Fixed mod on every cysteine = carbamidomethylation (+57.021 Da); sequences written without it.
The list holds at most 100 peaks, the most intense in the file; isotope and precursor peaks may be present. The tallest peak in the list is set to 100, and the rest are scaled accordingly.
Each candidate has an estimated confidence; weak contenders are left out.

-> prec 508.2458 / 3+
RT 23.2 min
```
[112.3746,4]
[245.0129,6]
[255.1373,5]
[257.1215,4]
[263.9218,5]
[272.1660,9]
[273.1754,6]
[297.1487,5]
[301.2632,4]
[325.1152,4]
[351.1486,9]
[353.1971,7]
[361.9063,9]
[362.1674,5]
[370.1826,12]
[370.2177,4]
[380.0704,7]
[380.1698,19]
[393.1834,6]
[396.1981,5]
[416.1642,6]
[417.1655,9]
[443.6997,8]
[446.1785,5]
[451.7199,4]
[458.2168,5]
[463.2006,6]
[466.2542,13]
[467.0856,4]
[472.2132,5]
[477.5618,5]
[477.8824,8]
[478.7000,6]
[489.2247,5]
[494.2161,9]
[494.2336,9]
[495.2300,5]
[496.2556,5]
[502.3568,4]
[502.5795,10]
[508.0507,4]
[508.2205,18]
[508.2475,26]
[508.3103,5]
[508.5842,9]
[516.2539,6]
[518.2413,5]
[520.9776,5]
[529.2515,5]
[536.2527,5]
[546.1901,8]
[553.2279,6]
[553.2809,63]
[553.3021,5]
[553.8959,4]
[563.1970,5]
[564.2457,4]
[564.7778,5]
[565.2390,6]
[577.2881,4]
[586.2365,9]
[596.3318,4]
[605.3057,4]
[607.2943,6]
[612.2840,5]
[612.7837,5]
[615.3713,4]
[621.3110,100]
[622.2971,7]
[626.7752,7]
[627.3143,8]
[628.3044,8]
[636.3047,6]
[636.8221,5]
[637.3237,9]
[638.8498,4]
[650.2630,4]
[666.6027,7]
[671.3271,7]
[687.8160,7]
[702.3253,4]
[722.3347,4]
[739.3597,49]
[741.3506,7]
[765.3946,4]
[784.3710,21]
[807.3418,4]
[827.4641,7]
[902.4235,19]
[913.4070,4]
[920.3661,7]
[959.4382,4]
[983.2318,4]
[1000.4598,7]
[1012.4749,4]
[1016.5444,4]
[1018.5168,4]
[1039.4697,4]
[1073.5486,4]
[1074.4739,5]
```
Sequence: FTVSWYYRMNR (confidence 35%); alternatively something unlisted (confidence 65%)
Peak annotations: 739.3597 (y5); 370.1826 (y5++); 902.4235 (y6); 451.7199 (y6++); 621.3110 (b5); 784.3710 (b6); 722.3347 (y5-NH3); 536.2527 (y7-NH3++); 502.5795 (p-NH3+++); 508.2475 (p+++); 508.5842 (p+++ isotope)

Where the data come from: The sample was taken from Homo sapiens. Sample conditions: strain: FreeStyle 293-F; material: cells; treatment: glucagon (1-29); dose: 1 µM; time: 10 min. The proteins underwent trypsin digestion.